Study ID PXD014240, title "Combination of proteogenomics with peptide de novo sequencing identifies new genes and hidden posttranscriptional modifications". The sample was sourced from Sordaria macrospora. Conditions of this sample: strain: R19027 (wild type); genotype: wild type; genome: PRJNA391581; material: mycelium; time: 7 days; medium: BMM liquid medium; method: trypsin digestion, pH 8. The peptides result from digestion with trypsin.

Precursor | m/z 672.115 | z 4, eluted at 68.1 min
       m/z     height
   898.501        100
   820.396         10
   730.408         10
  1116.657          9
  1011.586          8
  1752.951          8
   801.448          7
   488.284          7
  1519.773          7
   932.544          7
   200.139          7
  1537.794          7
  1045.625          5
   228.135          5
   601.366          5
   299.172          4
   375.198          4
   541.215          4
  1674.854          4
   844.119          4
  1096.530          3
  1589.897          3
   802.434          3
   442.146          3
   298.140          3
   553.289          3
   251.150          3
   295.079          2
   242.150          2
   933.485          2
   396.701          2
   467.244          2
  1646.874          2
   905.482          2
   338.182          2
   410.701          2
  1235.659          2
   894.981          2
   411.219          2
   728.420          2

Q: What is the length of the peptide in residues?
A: Its length is 24 residues.

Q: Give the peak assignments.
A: y3+ 375.198, y4+ 488.284, y5+ 601.366, y6+ 730.408, y7+ 801.448, y8+ 898.501, y9+ 1011.586, y11+ 1235.659, y14+ 1589.897, y15+ 1752.951, b8+ 820.396, b8++ 410.701, b9+ 933.485, b9++ 467.244, b10+ 1096.530, b14+ 1537.794, b15+ 1674.854, b14-H2O+ 1519.773, a9+ 905.482, int LQ 242.150, int HI 251.150, int PAE 298.140, int LSH 338.182

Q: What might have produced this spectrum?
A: GVGPEKDHIYLQLSHLPAEILAER
Match probability: 0.99
Probably mixed in: NIALGVNLTSLTK [z=2] - b2+ 228.135, b3+ 299.172, y9+ 932.544, y10+ 1045.625, y11+ 1116.657